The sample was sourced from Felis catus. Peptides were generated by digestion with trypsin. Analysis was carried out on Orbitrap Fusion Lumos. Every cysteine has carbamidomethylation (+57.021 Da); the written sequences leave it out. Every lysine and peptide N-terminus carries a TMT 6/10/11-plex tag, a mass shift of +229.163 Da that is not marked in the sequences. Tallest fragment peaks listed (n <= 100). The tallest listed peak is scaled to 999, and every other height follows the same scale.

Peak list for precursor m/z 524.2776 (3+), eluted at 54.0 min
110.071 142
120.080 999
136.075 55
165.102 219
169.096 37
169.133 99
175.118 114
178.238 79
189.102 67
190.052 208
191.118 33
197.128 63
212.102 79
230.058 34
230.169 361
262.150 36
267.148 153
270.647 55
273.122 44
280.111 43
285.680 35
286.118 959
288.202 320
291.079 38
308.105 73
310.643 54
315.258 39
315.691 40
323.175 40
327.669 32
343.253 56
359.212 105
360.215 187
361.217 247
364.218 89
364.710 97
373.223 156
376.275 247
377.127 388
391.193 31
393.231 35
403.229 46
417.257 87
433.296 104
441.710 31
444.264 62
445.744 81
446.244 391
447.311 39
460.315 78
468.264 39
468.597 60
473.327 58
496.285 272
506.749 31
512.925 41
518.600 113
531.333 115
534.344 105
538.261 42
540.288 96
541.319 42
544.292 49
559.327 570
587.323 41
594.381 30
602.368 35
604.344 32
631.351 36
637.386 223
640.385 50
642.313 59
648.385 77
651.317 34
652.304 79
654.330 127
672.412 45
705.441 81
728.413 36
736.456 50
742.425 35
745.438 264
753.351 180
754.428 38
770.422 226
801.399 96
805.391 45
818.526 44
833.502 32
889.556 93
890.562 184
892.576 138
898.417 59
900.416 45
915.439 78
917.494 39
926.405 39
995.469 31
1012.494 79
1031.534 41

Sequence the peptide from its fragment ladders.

Taking the precursor at m/z 524.2776 with its charge of 3+, we get a neutral mass of 1569.811 Da.

From the C-terminus, the y series, with water plus one proton (19.018) as its origin:
y1 175.118: +156.100 = R
y2 288.202: +113.084 = L/I
y3 403.229: +115.027 = D
y4 540.288: +137.059 = H
y5 654.330: +114.042 = N
y6 801.399: +147.069 = F
y7 915.439: +114.040 = N
y8 1012.494: +97.055 = P
Subtracting the last y ion from MH+: 558.32 = a gap of unknown composition

b series, N-terminal residue first, counted from a proton (1.007):
b2 446.244: +445.237 = maybe D + T, or E + S, after taking off the terminal +229.16; order not shown
b3 559.327: +113.083 = L/I
b5 770.422: +211.095 = maybe N + P; order not shown
b6 917.494: +147.072 = F
b7 1031.534: +114.040 = N

From these steps alone: [gap 445.237]LPNFNHDLR. Each L may be isoleucine.

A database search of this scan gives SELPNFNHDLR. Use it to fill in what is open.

Gap 445.237 -> (+229.16)-SE (445.238)
Calculated mass 1569.810 Da; observed 1569.811 Da.

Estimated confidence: confident, 99%
Annotated peaks:
* 110.071 = imm(H)
* 120.080 = imm(F)
* 175.118 = y1
* 230.169 = intact tag
* 270.647 = y4^2
* 288.202 = y2
* 327.669 = y5^2
* 403.229 = y3
* 446.244 = b2
* 506.749 = y8^2
* 518.600 = precursor-NH3^3
* 531.333 = a3
* 540.288 = y4
* 541.319 = b3-H2O
* 559.327 = b3
* 642.313 = b9^2
* 654.330 = y5
* 742.425 = a5
* 770.422 = b5
* 801.399 = y6
* 898.417 = y7-NH3
* 915.439 = y7
* 917.494 = b6
* 995.469 = y8-NH3
* 1012.494 = y8
* 1031.534 = b7